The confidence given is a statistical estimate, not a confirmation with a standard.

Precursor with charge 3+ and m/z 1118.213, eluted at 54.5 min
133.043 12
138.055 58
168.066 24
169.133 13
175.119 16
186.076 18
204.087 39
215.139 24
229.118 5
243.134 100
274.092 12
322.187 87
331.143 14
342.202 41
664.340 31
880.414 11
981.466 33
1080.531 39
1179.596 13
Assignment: LEVLGC[Carbamidomethyl]PVSPVHSYYTQNEVVTTDNLDFR
Confidence: 90%
Could also be: -
Modifications: carbamidomethylation on C6
Elemental formula: C148H226N38O49S
Bonds covered: 9 of 28
Protein match: Adipocyte enhancer-binding protein 1 (AEBP1, F7C2Y5)
Species: Equus caballus
Neutral mass: 3351.617 Da
Order not shown by the fragments: L1-E2, L4-E19, T23-D24, N25-D27
Annotation:
y1: 175.119
y2: 322.187
y5: 664.340
y7: 880.414
y8: 981.466
y9: 1080.531
y10: 1179.596
b2: 243.134
b3: 342.202
a2: 215.139
internal EV: 229.118
internal LGC[Carbamidomethyl]: 331.143
Imm-C(cam): 133.043

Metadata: Sample from Equus caballus. Proteins were subjected to digestion with trypsin. Acquisition instrument: Q Exactive.